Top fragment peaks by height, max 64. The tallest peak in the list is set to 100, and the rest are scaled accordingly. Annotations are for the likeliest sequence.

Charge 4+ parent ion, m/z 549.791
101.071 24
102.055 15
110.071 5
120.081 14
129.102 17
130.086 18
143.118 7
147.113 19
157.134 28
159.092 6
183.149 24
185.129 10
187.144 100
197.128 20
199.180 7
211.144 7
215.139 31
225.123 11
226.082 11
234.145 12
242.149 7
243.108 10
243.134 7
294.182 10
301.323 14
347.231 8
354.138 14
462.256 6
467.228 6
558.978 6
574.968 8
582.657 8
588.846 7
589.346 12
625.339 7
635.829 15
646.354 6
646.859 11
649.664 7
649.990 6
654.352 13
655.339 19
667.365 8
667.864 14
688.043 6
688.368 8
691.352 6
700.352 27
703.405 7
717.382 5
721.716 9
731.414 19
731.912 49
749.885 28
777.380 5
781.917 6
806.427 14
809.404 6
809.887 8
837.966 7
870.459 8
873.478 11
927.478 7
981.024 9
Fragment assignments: 101.071 imm(Q), 102.055 imm(E), 110.071 imm(H), 129.102 y_1-H2O, 130.086 y_1-NH3, 147.113 y_1, 159.092 imm(W), 187.144 a_2, 197.128 b_2-H2O, 215.139 b_2, 225.123 int. EL-H2O, 234.145 y_2, 242.149 int. LQ, 243.108 int. QN, 243.134 int. EL, 347.231 y_3, 462.256 y_4, 635.829 y_10^2, 691.352 y_11-H2O^2, 700.352 y_11^2, 749.885 y_12^2, 777.380 y_6, 806.427 y_13^2, 870.459 y_14^2, 927.478 y_15^2
Top hit: TLQNQLVELRSHWEDLSK
Conf.: 99%
Cleavages seen: 12 of 17
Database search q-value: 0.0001
Protein match: Microtubule-actin cross-linking factor 1, isoforms 1/2/3/4 (Macf1, Q9QXZ0)
Residues: 4836-4853
Taxon: Mus musculus

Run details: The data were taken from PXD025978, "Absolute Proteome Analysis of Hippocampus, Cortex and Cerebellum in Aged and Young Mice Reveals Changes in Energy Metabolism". Material from Mus musculus was analysed. Sample details: strain: C57BL/10J; extract: SDS lysate, MED FASP LysC and trypsin digest. Protease: trypsin. Instrument and fragmentation method: Q Exactive HF, HCD.